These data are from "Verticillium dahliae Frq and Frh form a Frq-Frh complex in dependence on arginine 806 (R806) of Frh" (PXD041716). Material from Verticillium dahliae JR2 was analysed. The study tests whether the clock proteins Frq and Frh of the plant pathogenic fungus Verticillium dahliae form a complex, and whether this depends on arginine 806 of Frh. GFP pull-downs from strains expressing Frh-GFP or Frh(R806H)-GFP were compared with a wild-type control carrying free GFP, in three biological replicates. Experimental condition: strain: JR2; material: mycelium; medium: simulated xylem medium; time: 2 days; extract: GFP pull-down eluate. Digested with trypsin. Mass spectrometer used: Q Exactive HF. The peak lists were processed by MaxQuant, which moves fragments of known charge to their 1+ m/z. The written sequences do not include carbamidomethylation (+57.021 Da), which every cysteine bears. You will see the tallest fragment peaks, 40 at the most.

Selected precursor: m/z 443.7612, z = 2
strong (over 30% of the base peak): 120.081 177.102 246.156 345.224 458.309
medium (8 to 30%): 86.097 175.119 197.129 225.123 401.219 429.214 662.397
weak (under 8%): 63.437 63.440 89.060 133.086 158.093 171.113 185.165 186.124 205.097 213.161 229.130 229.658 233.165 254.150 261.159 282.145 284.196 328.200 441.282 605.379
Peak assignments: y1 (175.12), y2 (246.16), y3 (345.22), y4 (458.31), y4^2+ (229.66), y5 (605.38), y6 (662.40), b2 (225.12), b3 (282.15), b4 (429.21), y1-NH3 (158.09), y2-NH3 (229.13), y3-NH3 (328.20), y4-NH3 (441.28), a2 (197.13), a3 (254.15), a4 (401.22), int(LG) (171.11), int(GF-CO) (177.10), int(LV-CO) (185.17), int(GF) (205.10), int(LV) (213.16), int(FL-CO) (233.17), int(FL) (261.16), int(LVA) (284.20), imm. L/I (86.10), imm. F (120.08)
Rank 1: (pyro)-QLGFLVAR - 99%
Bonds covered: 6 of 7; Precursor neutral mass: 885.508 Da; Residues whose order the peaks leave open: Q1-L2